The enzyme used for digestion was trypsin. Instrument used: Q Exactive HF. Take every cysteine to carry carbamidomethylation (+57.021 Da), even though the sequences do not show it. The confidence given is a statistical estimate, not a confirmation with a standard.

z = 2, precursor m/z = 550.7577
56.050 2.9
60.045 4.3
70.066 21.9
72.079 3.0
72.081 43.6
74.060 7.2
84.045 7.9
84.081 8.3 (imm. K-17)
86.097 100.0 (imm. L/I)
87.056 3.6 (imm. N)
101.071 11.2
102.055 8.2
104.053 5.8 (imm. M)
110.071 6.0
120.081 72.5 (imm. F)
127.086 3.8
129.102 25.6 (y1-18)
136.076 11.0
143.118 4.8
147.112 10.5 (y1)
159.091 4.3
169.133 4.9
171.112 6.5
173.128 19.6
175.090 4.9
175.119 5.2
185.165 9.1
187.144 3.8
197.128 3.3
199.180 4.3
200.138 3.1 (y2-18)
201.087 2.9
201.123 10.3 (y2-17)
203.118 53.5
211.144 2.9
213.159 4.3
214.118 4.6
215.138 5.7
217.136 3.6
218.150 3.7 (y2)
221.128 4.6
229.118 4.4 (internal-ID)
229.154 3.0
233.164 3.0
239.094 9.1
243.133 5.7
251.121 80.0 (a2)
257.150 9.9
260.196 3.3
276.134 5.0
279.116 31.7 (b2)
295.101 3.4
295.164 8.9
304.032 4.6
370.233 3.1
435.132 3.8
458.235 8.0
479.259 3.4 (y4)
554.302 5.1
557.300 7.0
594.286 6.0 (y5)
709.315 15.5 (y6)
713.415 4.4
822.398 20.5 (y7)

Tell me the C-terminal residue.
K, that is, lysine.

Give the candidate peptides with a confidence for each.
FMIDDNFAK
Probability: 0.99
Other possibilities: -